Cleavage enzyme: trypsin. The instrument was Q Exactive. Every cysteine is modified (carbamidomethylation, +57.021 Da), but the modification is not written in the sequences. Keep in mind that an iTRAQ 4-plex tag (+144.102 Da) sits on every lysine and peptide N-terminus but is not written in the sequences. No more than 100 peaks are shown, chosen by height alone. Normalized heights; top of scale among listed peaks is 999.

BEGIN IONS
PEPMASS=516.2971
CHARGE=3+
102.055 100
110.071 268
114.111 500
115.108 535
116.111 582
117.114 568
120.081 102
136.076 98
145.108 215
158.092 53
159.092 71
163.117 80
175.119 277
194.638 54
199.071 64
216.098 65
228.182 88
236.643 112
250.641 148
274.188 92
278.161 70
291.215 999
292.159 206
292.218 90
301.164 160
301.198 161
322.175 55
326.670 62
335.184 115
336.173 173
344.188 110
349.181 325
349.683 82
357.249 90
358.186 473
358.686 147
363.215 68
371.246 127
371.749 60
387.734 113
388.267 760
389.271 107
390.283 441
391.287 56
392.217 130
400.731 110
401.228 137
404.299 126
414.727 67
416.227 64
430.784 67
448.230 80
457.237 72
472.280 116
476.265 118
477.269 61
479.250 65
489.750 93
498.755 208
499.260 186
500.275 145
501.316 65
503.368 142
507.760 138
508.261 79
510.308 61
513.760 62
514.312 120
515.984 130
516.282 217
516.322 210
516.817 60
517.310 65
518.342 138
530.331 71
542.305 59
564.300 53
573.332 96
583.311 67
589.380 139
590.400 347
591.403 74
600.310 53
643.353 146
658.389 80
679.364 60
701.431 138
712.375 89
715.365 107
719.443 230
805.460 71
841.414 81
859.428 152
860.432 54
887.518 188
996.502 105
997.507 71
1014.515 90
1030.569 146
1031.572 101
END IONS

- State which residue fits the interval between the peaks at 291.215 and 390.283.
  A difference of 99.068 is observed; it matches valine (V), residue mass 99.068.

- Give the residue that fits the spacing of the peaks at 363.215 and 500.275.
  The gap equals 137.060 and corresponds to histidine (H), which has a residue mass of 137.059.

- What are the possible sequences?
  FAHTNIESLVK
Assignment confidence: 99%

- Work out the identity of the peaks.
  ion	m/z
y1	291.215
y2	390.283
y3	503.368
y4	590.400
y5	719.443
b2	363.215
b3	500.275
b3 2+	250.641
b4 2+	301.164
b5	715.365
b5 2+	358.186
b6 2+	414.727
b7 2+	479.250
y1-NH3	274.188
y5-H2O	701.431
b4-H2O	583.311
b4-H2O 2+	292.159
b5-H2O 2+	349.181
b8-H2O 2+	513.760
a3	472.280
E immonium	102.055
H immonium	110.071
F immonium	120.081
tag ion	145.108
reporter ion	114.111
reporter ion	115.108
reporter ion	116.111
reporter ion	117.114
y1 13C	292.218
b5-H2O 2+ 13C	349.683
b5 2+ 13C	358.686
y2 13C	391.287
y4 13C	591.403

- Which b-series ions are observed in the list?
  b2, b3, b4, b5, b6 and b7.

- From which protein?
  Protein disulfide-isomerase A3 (Pdia3, P27773), residues 184 to 194.

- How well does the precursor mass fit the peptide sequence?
  The m/z should be 516.2992 in theory, so the error is -4.1 ppm.